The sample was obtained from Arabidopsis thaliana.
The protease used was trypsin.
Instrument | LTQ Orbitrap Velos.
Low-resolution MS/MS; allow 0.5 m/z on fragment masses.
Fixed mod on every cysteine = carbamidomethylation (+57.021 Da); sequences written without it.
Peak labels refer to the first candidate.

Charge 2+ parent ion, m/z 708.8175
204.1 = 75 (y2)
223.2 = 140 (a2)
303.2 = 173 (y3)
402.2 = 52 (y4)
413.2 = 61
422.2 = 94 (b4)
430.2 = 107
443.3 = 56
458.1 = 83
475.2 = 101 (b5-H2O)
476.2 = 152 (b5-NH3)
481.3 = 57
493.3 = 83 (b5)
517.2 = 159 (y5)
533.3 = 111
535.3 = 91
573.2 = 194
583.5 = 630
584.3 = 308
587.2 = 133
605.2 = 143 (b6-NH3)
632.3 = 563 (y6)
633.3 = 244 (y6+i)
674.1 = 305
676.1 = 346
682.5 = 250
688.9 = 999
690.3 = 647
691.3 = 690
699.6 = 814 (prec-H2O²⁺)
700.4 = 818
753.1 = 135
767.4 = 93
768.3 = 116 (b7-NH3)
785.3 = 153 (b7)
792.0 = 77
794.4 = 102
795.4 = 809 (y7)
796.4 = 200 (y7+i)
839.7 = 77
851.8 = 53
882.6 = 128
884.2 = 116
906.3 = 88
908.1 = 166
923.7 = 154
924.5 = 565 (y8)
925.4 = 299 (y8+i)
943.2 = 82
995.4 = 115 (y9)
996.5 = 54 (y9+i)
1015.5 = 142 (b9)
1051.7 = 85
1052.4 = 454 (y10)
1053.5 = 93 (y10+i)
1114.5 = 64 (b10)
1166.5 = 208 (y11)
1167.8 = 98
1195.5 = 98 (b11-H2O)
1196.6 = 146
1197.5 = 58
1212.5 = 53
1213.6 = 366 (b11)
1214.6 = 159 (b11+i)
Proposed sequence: SYNGAEYN(deam)DVVGK
Reliability: 99%
Not ruled out: none found
Mods: deamidation on N8; Elemental formula: C61H89N15O24; Monoisotopic mass: 1415.6205 Da; Mass error: -0.0 ppm; Bonds covered: 10 of 12; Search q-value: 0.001; Precursor neutral mass: 1415.620 Da; Order not shown by the fragments: S1-Y2, G12-K13